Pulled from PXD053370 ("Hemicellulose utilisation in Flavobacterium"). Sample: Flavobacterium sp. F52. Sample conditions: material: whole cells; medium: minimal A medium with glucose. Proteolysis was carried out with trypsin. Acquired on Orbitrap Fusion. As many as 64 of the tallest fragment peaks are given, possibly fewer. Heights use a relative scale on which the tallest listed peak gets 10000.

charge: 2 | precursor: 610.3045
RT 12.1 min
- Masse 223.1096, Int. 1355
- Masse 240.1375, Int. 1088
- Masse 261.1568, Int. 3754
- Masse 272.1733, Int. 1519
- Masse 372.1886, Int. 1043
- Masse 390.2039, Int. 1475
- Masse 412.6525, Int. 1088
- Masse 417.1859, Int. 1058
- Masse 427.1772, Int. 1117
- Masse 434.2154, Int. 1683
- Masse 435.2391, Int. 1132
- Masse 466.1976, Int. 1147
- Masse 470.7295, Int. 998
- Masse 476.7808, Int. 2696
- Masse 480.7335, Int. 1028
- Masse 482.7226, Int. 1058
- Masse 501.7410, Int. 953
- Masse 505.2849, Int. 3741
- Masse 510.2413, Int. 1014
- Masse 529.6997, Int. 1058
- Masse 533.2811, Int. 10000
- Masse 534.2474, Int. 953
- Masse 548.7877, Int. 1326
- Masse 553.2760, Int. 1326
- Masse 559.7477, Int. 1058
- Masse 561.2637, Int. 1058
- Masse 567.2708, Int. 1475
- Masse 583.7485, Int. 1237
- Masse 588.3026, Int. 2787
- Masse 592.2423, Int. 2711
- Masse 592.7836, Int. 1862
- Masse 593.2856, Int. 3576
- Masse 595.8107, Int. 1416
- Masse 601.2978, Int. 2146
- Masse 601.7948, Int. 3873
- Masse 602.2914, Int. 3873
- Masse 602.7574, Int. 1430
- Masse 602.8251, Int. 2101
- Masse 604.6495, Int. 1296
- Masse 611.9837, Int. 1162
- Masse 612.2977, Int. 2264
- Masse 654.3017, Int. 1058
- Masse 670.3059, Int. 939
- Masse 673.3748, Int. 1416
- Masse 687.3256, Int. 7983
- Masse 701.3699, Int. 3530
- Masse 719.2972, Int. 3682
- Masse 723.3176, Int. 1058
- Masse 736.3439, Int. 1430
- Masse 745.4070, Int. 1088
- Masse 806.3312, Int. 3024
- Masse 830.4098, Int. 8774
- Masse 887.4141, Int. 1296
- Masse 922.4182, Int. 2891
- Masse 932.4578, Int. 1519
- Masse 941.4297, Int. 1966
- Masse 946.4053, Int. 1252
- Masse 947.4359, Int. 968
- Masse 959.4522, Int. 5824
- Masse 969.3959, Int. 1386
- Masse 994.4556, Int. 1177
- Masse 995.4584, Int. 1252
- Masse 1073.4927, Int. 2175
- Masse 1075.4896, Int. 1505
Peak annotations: 261.1568 [y(2)]; 390.2039 [y(3)]; 687.3256 [y(6)]; 434.2154 [b(4)]; 533.2811 [b(5)]; 701.3699 [b(7)]; 830.4098 [b(8)]; 959.4522 [b(9)]; 1073.4927 [b(10)]; 372.1886 [y(3)-H2O]; 670.3059 [y(6)-NH3]; 417.1859 [b(4)-NH3]; 941.4297 [b(9)-H2O]; 505.2849 [a(5)]; 673.3748 [a(7)]; 601.2978 [parent-H2O^2]; 601.7948 [parent-NH3^2]; 427.1772 [int. PAEE]; 602.2914 [parent-NH3^2 M+1]
Leading candidate: GRGYVPAEENK, very strong
Mods: none
Calculated mass: 1218.5993 Da
Explained intensity: 49%
Backbone bonds with an ion: 6 of 10
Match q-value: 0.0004